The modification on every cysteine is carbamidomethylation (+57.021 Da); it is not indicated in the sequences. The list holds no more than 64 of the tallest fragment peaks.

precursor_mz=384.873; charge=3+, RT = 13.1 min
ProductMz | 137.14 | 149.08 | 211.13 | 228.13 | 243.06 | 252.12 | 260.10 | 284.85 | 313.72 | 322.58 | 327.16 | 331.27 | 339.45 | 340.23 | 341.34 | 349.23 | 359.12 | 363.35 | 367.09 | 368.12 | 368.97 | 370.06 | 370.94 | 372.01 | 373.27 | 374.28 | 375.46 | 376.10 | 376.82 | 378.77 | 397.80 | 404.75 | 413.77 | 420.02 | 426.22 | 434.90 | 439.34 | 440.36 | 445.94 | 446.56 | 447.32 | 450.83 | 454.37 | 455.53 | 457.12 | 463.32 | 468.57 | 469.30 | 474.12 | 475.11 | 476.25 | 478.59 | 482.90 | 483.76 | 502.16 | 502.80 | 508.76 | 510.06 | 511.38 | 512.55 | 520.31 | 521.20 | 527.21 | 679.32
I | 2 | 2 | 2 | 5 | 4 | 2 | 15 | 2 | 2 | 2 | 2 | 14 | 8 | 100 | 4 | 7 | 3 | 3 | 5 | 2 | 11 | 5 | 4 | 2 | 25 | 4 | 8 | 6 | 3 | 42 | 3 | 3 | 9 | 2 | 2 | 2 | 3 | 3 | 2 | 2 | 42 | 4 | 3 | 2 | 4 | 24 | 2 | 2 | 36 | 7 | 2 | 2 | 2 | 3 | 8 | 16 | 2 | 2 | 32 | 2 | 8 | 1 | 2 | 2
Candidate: MQVDPQK(+8.01)YK(+8.01) (confidence 98%)
Matched intensity: 56%; Cleavages seen: 5 of 8; Protein's organism: Homo sapiens
Ions assigned:
340.23 → y5++
378.77 → prec-H2O+++
447.32 → y7++
474.12 → b4+
511.38 → y8++
260.10 → b2+
331.27 → a3+
475.11 → b4+ 13C
454.37 → y3+
397.80 → y6++
359.12 → b3+
679.32 → y5+

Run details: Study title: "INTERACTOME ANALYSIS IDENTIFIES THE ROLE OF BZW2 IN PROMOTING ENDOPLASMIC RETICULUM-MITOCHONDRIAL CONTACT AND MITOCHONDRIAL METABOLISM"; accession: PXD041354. The origin of the sample is Homo sapiens. Conditions of this sample: strain: HEK293; material: cells; genotype: stable BZW2 expression; extract: anti-FLAG immunoprecipitation. Proteins were digested with trypsin. For these measurements the instrument was Orbitrap Fusion and fragmentation was done by CID. The fragment scans are low resolution (about ±0.5 m/z).